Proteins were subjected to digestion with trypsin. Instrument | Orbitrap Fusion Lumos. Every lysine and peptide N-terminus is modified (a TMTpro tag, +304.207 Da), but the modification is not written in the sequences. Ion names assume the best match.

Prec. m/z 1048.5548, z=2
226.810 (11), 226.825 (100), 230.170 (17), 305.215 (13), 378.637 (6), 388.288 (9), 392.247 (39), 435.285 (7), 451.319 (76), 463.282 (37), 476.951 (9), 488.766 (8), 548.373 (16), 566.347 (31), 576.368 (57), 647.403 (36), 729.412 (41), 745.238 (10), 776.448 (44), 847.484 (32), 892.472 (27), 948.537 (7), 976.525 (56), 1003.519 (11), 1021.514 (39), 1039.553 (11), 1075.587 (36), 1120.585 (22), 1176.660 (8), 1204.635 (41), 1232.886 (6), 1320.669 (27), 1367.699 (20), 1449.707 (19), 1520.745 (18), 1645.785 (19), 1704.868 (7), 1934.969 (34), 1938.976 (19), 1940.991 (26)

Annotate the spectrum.
451.319 = y1 | 566.347 = y2 | 729.412 = y3 | 892.472 = y4 | 1021.514 = y5 | 1120.585 = y6 | 1320.669 = y8 | 1449.707 = y9 | 1520.745 = y10 | 1704.868 = y12 | 392.247 = b1 | 463.282 = b2 | 576.368 = b3 | 647.403 = b4 | 776.448 = b5 | 847.484 = b6 | 976.525 = b7 | 1075.587 = b8 | 1204.635 = b9 | 1367.699 = b10 | 1645.785 = b12 | 435.285 = a2 | 548.373 = a3 | 948.537 = a7 | 1039.553 = p-H2O++ | 305.215 = whole tag

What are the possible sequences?
SALAEAEVEYYDK, 0.99

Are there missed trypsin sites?
It has none.

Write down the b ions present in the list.
b1, b2, b3, b4, b5, b6, b7, b8, b9, b10 and b12.